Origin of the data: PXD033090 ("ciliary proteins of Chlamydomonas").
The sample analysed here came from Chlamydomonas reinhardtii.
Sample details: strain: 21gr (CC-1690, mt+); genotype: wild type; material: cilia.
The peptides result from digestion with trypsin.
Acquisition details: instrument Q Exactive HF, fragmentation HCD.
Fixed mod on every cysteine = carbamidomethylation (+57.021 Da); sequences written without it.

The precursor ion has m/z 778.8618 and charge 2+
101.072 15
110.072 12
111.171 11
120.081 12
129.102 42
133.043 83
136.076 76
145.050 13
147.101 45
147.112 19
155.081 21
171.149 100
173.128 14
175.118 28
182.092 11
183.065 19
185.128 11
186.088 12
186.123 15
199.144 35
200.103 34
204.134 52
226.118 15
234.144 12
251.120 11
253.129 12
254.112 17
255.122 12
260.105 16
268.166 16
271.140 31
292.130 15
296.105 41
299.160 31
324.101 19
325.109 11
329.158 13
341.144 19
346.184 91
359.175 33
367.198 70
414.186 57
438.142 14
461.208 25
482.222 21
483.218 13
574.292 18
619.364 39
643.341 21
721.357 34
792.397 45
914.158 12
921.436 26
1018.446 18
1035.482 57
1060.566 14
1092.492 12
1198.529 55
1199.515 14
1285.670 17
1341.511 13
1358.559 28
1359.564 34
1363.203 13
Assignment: VVCYNEAFLDGNR (high, 99%)
Backbone bonds with an ion: 10 of 12; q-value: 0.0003; Source protein: non-specific serine/threonine protein kinase (CHLRE_12g560350v5, A0A2K3D5H6); Precursor neutral mass: 1555.709 Da; Stretches of unproven order: G11-N12
Assignments:
120.081 → imm(F)
133.043 → imm(C(cam))
136.076 → imm(Y)
171.149 → a2
175.118 → y1
199.144 → b2
329.158 → y3-NH3
346.184 → y3
359.175 → b3
438.142 → internal CYN
461.208 → y4
574.292 → y5
721.357 → y6
792.397 → y7
921.436 → y8
1018.446 → y9-NH3
1035.482 → y9
1198.529 → y10
1358.559 → y11
1359.564 → y11 iso1